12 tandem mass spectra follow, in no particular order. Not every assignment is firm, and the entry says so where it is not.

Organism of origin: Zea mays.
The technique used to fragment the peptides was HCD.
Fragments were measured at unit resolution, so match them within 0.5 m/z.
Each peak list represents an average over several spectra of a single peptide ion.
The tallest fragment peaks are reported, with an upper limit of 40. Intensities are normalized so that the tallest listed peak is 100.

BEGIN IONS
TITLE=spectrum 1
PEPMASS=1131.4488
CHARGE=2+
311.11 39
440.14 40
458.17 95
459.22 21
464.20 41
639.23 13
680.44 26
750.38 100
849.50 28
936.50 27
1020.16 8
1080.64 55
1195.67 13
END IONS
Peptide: FYM[Oxidation]EPDTS[Phospho]DSGSVASGATTSR
Assignment confidence: 40%
Lower-ranked matches: FYM[Oxidation]EPDT[Phospho]SDSGSVASGATTSR (25%); FY[Phospho]M[Oxidation]EPDTSDSGSVASGATTSR (20%); something else (15%)
Marked peaks (first sequence): 750.38 [y8]; 458.17 [b3]; 1080.64 [y12]; 464.20 [y4]; 440.14 [b3-18]; 311.11 [b2]; 849.50 [y9]; 936.50 [y10]; 459.22 [b3 M+1]; 1195.67 [y13]

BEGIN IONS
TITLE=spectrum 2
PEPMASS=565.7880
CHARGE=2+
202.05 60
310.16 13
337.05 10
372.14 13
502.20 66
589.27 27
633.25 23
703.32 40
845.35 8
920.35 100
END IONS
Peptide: IPSEDISNQK
Assignment confidence: 60%
Lower-ranked matches: something else (40%)
Marked peaks: 920.35 [y8]; 589.27 [y5]; 372.14 [y3-17]

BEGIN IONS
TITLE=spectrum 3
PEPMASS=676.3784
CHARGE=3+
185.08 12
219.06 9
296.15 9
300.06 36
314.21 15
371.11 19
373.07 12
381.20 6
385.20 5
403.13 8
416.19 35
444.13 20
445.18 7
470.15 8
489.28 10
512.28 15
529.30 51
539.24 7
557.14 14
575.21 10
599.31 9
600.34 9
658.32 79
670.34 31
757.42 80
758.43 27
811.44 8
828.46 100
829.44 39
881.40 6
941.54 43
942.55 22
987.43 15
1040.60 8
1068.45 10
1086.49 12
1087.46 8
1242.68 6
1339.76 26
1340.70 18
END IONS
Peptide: IISMATAPSDVLAVELLQR
Assignment confidence: 99%
Lower-ranked matches: -
PTMs: none
Intensity explained: 74%
Bonds covered: 11 of 18
Order not shown by the fragments: I1-S3, A5-A7, S9-D10, L17-R19
Marked peaks: 828.46 [y7]; 757.42 [y6]; 658.32 [y5]; 529.30 [y4]; 941.54 [y8]; 829.44 [y7 M+1]; 416.19 [y3]; 758.43 [y6 M+1]; 1339.76 [y12]; 942.55 [y8 M+1]; 1340.70 [y12 M+1]; 512.28 [y4-17 or y9-17(2+)]; 987.43 [b10]; 314.21 [b3]; 1086.49 [b11]; 1068.45 [b11-18]; 599.31 [b6-18]; 296.15 [b3-18]; 1040.60 [y9]; 811.44 [y7-17]; 1087.46 [b11 M+1]; 445.18 [b4]; 1242.68 [y11]

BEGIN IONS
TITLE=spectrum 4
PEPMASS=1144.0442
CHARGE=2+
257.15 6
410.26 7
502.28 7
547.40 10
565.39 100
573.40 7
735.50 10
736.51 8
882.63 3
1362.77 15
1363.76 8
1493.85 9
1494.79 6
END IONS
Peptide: GFQQGLYMGN[Deamidated]GGGANVVAPGYTK
Assignment confidence: 50%
Lower-ranked matches: GFQQGLYMGNGGGAN[Deamidated]VVAPGYTK (10%); something else (40%)
Marked peaks (first sequence): 565.39 [y5]; 1362.77 [y15]; 547.40 [y5-18]; 735.50 [y7]; 1493.85 [y16]; 1363.76 [y15 M+1]; 1494.79 [y16 M+1]

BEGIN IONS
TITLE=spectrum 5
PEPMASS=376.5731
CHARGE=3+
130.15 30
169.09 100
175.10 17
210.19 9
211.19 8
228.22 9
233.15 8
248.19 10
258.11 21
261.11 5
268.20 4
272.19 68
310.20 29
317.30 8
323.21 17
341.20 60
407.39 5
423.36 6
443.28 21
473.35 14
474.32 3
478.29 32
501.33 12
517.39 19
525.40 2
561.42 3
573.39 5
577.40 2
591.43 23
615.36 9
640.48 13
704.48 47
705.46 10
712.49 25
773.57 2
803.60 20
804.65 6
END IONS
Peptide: KVPVLIHHGK
Assignment confidence: 99%
Lower-ranked matches: -
PTMs: none
Intensity explained: 39%
Bonds covered: 6 of 9
Order not shown by the fragments: K1-V2, H8-K10
Marked peaks: 341.20 [y3]; 704.48 [y6]; 478.29 [y4]; 130.15 [y1-17]; 591.43 [y5]; 803.60 [y7]; 323.21 [y3-18]; 705.46 [y6 M+1]; 228.22 [b2]; 210.19 [b2-18]; 804.65 [y7 M+1]; 407.39 [b4-17]

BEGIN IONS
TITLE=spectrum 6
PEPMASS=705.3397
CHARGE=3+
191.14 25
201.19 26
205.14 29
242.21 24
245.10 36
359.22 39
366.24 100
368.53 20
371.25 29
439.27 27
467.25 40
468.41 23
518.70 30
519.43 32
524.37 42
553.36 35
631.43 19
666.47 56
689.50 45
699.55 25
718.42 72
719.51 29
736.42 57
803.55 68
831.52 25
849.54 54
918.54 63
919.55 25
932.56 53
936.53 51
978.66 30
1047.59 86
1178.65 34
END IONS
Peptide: IHDWPSLSMDENLQMIGK
Assignment confidence: 90%
Lower-ranked matches: -
PTMs: none
Intensity explained: 63%
Bonds covered: 8 of 17
Order not shown by the fragments: I1-D3, W4-S6, L13-K18
Marked peaks: 366.24 [b3]; 1047.59 [y9]; 718.42 [b6-18]; 803.55 [y7]; 918.54 [b8-18]; 736.42 [b6]; 849.54 [b7]; 932.56 [y8]; 936.53 [b8]; 689.50 [y6]; 524.37 [y9(2+)]; 1178.65 [y10]; 719.51 [b6-18 M+1]; 831.52 [b7-18]; 699.55 [prec-18(3+)]; 919.55 [b8-18 M+1]; 631.43 [b5-18]

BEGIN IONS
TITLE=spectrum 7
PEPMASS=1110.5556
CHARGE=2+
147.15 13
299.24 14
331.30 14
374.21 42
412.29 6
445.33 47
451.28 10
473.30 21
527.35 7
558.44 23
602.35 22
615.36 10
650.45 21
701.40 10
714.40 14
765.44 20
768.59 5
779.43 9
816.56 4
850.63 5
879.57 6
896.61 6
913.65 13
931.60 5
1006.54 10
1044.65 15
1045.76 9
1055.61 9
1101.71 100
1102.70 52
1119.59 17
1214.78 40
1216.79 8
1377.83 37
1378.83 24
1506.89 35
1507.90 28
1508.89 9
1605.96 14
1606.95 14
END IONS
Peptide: GPSPEM[Oxidation]VEYIGMQNLINAIK
Assignment confidence: 99%
Lower-ranked matches: -
PTMs: oxidation on M6
Intensity explained: 52%
Bonds covered: 11 of 19
Order not shown by the fragments: G1-M6, Q13-L15, A18-I19
Marked peaks: 445.33 [y4]; 1214.78 [y11]; 1377.83 [y12]; 1506.89 [y13]; 1507.90 [y13 M+1]; 1378.83 [y12 M+1]; 558.44 [y5]; 1119.59 [b10]; 1044.65 [y9]; 1606.95 [y14 M+1]; 1605.96 [y14]; 714.40 [b7]; 331.30 [y3]; 147.15 [y1]; 913.65 [y8]; 451.28 [b5-17]; 615.36 [b6]; 1006.54 [b9]; 1045.76 [y9 M+1]; 896.61 [y8-17]; 768.59 [y7-17]

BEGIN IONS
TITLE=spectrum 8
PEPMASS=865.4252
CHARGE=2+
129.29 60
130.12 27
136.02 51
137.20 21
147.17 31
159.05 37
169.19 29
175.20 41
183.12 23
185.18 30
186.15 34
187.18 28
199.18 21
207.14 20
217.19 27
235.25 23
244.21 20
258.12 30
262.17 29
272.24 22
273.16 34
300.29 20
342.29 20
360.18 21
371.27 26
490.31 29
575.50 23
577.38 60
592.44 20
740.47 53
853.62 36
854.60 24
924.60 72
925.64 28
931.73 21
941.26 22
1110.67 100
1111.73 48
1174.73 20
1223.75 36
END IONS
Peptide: FSSGQIWALYSDIDK
Assignment confidence: 99%
Lower-ranked matches: -
PTMs: none
Intensity explained: 61%
Bonds covered: 9 of 14
Order not shown by the fragments: F1-S2, S3-Q5, S11-I13
Marked peaks: 1110.67 [y9]; 924.60 [y8]; 129.29 [y1-18]; 577.38 [y5]; 740.47 [y6]; 136.02 [imm. Y]; 1111.73 [y9 M+1]; 159.05 [imm. W]; 853.62 [y7]; 1223.75 [y10]; 147.17 [y1]; 262.17 [y2]; 490.31 [y4 or b5-17]; 925.64 [y8 M+1]; 217.19 [b2-18]; 854.60 [y7 M+1]; 235.25 [b2]; 244.21 [y2-18]; 592.44 [a6]; 207.14 [a2]

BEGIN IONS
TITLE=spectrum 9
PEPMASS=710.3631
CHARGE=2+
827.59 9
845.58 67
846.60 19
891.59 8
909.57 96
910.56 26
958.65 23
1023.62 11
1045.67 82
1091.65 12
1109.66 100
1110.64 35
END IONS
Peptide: FYSLSM[Oxidation]LGTLSGK
Assignment confidence: 60%
Lower-ranked matches: something else (40%)
Marked peaks: 1109.66 [y11]; 909.57 [y9]; 1110.64 [y11 M+1]; 910.56 [y9 M+1]; 1091.65 [y11-18]; 891.59 [y9-18]

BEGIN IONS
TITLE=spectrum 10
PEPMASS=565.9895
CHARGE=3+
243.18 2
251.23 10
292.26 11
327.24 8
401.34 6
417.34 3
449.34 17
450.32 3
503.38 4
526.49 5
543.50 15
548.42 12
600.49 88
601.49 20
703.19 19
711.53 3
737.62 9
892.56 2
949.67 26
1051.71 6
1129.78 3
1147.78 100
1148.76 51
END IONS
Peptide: FGSGSIPTHLVGAALLR
Assignment confidence: 90%
Lower-ranked matches: -
PTMs: none
Intensity explained: 82%
Bonds covered: 6 of 16
Order not shown by the fragments: F1-S3, G4-I6, P7-T8, H9-V11, L15-R17
Marked peaks: 1147.78 [y11]; 600.49 [y6]; 1148.76 [y11 M+1]; 949.67 [y9]; 601.49 [y6 M+1]; 703.19 [y14(2+)]; 543.50 [y5]; 292.26 [b3]; 737.62 [y15-18(2+)]; 401.34 [y3]; 1129.78 [y11-18]

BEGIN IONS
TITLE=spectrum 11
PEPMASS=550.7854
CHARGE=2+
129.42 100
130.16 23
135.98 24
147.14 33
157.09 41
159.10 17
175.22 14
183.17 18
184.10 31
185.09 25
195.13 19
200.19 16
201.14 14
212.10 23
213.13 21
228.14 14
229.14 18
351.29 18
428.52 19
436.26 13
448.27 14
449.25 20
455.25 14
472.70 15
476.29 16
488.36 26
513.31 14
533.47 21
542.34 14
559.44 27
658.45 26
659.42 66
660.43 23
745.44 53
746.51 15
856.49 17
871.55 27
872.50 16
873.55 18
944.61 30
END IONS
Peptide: GVAQWAHGFK
Assignment confidence: 99%
Lower-ranked matches: -
PTMs: none
Intensity explained: 36%
Bonds covered: 7 of 9
Order not shown by the fragments: G1-V2, G8-F9
Marked peaks: 745.44 [y6]; 157.09 [b2]; 147.14 [y1]; 944.61 [y8]; 559.44 [y5]; 488.36 [y4]; 130.16 [y1-17]; 873.55 [y7]; 351.29 [y3]; 159.10 [imm. W]; 856.49 [y7-17]; 200.19 [a3]; 746.51 [y6 M+1]; 228.14 [b3]

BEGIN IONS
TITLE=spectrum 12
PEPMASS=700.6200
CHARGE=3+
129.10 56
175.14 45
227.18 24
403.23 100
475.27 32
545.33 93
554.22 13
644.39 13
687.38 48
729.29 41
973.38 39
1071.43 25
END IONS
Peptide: GGDS[Phospho]WDEPFPSSAAAAAGGGGR
Assignment confidence: 60%
Lower-ranked matches: GGDSWDEPFPS[Phospho]SAAAAAGGGGR (15%); GGDSWDEPFPSS[Phospho]AAAAAGGGGR (15%)
Marked peaks (first sequence): 403.23 [y5]; 545.33 [y7]; 687.38 [y9]; 175.14 [y1]; 729.29 [b7-98 or b15-98(2+)]; 973.38 [b9-98]; 1071.43 [b9]